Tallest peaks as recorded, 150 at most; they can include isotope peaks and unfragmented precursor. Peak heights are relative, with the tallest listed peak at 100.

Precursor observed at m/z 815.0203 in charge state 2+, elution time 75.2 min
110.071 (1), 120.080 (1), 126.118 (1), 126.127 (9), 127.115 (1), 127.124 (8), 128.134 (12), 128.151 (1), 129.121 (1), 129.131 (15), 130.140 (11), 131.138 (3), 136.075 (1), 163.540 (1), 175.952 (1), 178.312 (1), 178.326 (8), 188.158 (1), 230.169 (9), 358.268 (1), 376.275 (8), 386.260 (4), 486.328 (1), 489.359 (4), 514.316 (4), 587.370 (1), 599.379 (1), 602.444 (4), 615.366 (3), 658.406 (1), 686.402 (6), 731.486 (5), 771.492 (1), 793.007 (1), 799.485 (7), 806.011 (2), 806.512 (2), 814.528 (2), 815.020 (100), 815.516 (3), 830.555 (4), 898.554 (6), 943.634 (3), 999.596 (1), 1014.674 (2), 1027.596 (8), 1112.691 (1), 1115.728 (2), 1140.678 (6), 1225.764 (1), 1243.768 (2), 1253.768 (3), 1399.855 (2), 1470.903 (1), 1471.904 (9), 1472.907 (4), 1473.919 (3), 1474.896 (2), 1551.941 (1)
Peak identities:
376.28 y1 +K(tmt)
489.36 y2 +I
799.49 y4 +YF
898.55 y5 +V
731.49 b3 +(tmt)-SK(tmt)G
830.56 b4 +V
1140.68 b6 +YF
1253.77 b7 +I
1112.69 a6
1225.76 a7
806.01 prec-H2O(2+)
815.02 prec(2+)
120.08 immonium F
136.08 immonium Y
230.17 intact tag
126.12 reporter
126.13 reporter
127.12 reporter
128.13 reporter
129.13 reporter
130.14 reporter
131.14 reporter
806.51 prec-H2O(2+) iso1
815.52 prec(2+) iso1
Match: (tmt)-SK(tmt)GVYFIK(tmt)
Certainty: 0.80
Close rivals: none of these 0.20
Precursor neutral mass: 1628.026 Da

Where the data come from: In terms of species, the sample is from Homo sapiens. The study tests whether reduced nicotinamide mononucleotide (NMNH) raises NAD+ and NADH more strongly than NMN and how it affects glycolysis, the TCA cycle and cell growth. Proteomics of human cultured cells treated with NMNH or control used TMT sixplex labelling, so each run holds a mix of conditions, apparently split into HPLC fractions. Sample details: material: cultured cells. Protease used: trypsin. Instrument = Orbitrap Fusion Lumos; fragmentation = HCD.